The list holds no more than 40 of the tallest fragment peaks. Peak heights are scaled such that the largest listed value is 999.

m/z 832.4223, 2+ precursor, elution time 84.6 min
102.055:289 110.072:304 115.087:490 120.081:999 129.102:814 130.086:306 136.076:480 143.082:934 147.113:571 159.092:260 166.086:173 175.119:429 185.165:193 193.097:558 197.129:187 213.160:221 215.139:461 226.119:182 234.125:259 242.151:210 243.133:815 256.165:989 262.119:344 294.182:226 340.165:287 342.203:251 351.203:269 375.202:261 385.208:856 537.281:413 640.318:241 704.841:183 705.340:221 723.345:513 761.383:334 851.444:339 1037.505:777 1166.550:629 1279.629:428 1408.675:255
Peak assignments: 147.113 y1; 294.182 y2; 351.203 y3; 537.281 y4; 723.345 y6; 851.444 y7; 1037.505 y9; 1166.550 y10; 1279.629 y11; 640.318 y11^2; 1408.675 y12; 704.841 y12^2; 761.383 y13^2; 143.082 b1; 256.165 b2; 385.208 b3; 129.102 y1-18; 130.086 y1-17; 705.340 y6-18; 115.087 a1; 215.139 internal-LE-28; 243.133 internal-LE; 102.055 immonium E; 120.081 immonium F; 159.092 immonium W
Candidates, best first:
* (+43.01)-VLELEGEKGEWGFK (prob. 0.99)
Chemical formula: C76H114N18O24; Calculated monoisotopic mass: 1662.8253 Da; Error: +2.8 ppm; Bonds covered: 11 of 13; From protein: COP9 signalosome complex subunit 2 (COPS2, P61201); Organism: Homo sapiens; Observed mass: 1662.830 Da

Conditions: This one is from Homo sapiens. Recorded for this sample: material: liver tissue; method: LC-MS/MS, Q Exactive HF. Digestion protease: trypsin. The experiment used HCD for fragmentation.